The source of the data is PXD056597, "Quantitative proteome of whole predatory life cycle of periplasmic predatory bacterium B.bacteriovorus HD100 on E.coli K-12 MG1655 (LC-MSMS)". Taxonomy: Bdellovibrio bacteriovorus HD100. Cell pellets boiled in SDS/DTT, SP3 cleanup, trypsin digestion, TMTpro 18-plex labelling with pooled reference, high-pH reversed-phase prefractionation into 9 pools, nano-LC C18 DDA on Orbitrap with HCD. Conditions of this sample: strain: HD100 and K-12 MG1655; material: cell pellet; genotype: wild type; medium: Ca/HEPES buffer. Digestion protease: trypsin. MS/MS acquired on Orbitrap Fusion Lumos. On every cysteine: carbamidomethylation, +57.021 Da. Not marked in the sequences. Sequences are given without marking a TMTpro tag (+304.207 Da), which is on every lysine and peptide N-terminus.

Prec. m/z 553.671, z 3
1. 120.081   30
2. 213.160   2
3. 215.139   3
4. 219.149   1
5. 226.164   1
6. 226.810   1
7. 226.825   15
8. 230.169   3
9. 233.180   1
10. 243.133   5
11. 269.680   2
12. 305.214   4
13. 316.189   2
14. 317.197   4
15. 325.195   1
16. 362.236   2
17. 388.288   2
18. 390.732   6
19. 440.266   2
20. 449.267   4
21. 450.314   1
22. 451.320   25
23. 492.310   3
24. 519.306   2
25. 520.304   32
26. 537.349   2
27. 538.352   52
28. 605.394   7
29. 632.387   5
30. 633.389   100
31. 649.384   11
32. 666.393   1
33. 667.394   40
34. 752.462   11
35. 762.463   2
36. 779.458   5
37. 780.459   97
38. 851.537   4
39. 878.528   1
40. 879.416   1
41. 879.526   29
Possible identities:
1. GSALFVIESK (confidence 0.99)
Formula: C64[13C]14H129N13[15N]4O21
Calculated mass: 1657.9900 Da
Explained intensity: 88%
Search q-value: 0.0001
Assignments:
1. 120.081   30 imm. F
2. 213.160   2 int(VI)
3. 215.139   3 int(IE-CO)
4. 219.149   1 n/a
5. 226.164   1 y1++
6. 226.810   1 n/a
7. 226.825   15 n/a
8. 230.169   3 n/a
9. 233.180   1 n/a
10. 243.133   5 int(IE)
11. 269.680   2 y2++
12. 305.214   4 tag ion
13. 316.189   2 n/a
14. 317.197   4 n/a
15. 325.195   1 y3-H2O++
16. 362.236   2 b1
17. 388.288   2 n/a
18. 390.732   6 n/a
19. 440.266   2 n/a
20. 449.267   4 b2
21. 450.314   1 n/a
22. 451.320   25 y1
23. 492.310   3 a3
24. 519.306   2 n/a
25. 520.304   32 b3
26. 537.349   2 n/a
27. 538.352   52 y2
28. 605.394   7 a4
29. 632.387   5 n/a
30. 633.389   100 b4
31. 649.384   11 y9++
32. 666.393   1 n/a
33. 667.394   40 y3
34. 752.462   11 a5
35. 762.463   2 y4-H2O
36. 779.458   5 n/a
37. 780.459   97 b5
38. 851.537   4 n/a
39. 878.528   1 n/a
40. 879.416   1 n/a
41. 879.526   29 b6